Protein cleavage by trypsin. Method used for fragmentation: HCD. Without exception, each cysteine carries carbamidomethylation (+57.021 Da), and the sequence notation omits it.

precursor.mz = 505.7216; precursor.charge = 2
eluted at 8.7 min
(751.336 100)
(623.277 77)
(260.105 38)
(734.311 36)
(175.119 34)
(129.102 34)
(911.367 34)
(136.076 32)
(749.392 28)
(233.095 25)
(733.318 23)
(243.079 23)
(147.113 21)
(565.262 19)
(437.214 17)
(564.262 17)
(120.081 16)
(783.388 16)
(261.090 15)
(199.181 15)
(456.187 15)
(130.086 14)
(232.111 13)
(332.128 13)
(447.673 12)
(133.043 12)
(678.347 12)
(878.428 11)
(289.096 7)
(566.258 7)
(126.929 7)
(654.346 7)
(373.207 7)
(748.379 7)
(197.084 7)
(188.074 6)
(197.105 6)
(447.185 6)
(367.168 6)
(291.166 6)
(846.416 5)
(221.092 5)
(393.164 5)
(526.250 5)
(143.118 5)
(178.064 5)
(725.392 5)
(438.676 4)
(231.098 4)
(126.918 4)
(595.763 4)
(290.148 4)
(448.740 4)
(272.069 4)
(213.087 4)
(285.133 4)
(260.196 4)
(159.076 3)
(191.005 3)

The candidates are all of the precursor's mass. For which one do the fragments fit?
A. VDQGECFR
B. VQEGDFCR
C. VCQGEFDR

C. b and y ions matched to peaks: 3 for A, 3 for B and 9 for C.

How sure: confident, 99%
Annotated peaks:
mz,ion
175.119,y1
290.148,y2
437.214,y3
566.258,y4
623.277,y5
751.336,y6
911.367,y7
456.187,y7++
260.105,b2
734.311,y6-NH3
367.168,y6-H2O++
447.185,y7-H2O++
447.673,y7-NH3++
232.111,a2
289.096,CQ internal
120.081,imm. F
133.043,imm. C(cam)